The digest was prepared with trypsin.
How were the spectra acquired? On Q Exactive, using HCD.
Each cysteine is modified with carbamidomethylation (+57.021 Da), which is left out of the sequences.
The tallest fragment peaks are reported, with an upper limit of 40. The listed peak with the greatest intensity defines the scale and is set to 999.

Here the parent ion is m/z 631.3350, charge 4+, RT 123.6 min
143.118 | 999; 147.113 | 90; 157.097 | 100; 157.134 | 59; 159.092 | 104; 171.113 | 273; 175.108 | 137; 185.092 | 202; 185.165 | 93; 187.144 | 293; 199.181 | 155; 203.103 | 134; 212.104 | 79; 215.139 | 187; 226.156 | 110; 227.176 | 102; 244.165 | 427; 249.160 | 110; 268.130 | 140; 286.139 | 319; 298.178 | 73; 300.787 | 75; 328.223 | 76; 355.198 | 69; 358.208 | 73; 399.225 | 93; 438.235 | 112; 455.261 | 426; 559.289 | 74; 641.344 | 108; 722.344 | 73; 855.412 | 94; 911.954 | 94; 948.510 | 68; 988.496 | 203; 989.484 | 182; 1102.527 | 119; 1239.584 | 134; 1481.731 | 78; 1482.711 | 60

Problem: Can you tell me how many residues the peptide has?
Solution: Residue count: 22.

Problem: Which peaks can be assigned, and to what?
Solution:
y1 +K	147.113
y2 +P	244.165
y3 +N	358.208
y4 +P	455.261
y5 +W	641.344
y8 +PSY	988.496
y9 +N	1102.527
y10 +H	1239.584
y14^2+	855.412
y15^2+ +I	911.954
b2 +GI	171.113
y2-18	226.156
y4-17	438.235
b4-18	355.198
a2	143.118
internal PS-28	157.097
internal TT-28	175.108
internal PS	185.092
internal IT-28	187.144
internal IL-28	199.181
internal TT	203.103
internal NP	212.104
internal IT	215.139
internal IL	227.176
internal TIL	328.223
W immonium	159.092

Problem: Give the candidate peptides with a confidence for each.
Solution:
  GITTTILIYGLHHNPSYWPNPK (0.99)

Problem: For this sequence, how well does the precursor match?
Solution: -0.4 ppm, based on a calculated m/z of 631.3352.

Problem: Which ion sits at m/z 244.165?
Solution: The ion observed at m/z 244.165 is y2. It represents the last 2 residues (PK), charge 1+.